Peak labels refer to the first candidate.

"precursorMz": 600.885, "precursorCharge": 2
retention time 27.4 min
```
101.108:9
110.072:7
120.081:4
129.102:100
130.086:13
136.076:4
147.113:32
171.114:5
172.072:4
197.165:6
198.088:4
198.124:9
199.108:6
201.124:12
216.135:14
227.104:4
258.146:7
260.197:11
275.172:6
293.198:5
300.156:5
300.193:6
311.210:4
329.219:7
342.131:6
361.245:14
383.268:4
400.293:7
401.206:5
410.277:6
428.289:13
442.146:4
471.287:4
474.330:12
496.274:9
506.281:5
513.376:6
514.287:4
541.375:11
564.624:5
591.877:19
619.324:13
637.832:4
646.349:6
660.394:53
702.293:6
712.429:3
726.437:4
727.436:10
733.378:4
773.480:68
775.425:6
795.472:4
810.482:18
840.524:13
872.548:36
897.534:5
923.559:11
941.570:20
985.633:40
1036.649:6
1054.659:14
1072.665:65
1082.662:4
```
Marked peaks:
ion	m/z
a1	101.108
y1-H2O	129.102
y1-NH3	130.086
y1	147.113
int(LG)	171.114
b2-H2O	198.124
b2-NH3	199.108
int(SL)	201.124
b2	216.135
y2	260.197
int(LGE)	300.156
int(SLV)	300.193
b3-H2O	311.210
b3	329.219
y3	361.245
int(LVLG)	383.268
a4	400.293
int(GEIT)	401.206
b4-H2O	410.277
b4	428.289
b9^2	471.287
y4	474.330
a5	513.376
b5	541.375
parent-H2O^2	591.877
y6	660.394
b7	727.436
y7	773.480
b8	840.524
y8	872.548
b9-H2O	923.559
b9	941.570
y9	985.633
b10-H2O	1036.649
b10	1054.659
y10	1072.665
Plausible peptides:
#1 KSLVLGEITIK (0.99)
Modified residues: none; Theoretical neutral mass: 1199.7489 Da; Intensity explained: 81%; Protein: Tungsten containing formylmethanofuran dehydrogenase, subunit F (fwdF, Q6LXV1); Position in protein: 140-150; Residues the ladder does not order: G6-E7

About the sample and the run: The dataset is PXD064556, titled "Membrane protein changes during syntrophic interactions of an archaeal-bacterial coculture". The study covers Nitratidesulfovibrio vulgaris str. Hildenborough and Methanococcus maripaludis S2. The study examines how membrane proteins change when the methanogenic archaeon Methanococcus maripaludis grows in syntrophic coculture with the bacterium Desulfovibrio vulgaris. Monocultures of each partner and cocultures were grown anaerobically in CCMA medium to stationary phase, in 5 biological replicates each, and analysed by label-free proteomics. The sample: treatment: monoculture; material: whole cells; medium: CCMA medium, anaerobic, 37 °C; time: stationary phase. Proteins were subjected to digestion with trypsin. Spectra from Orbitrap Exploris 480, fragmentation method HCD.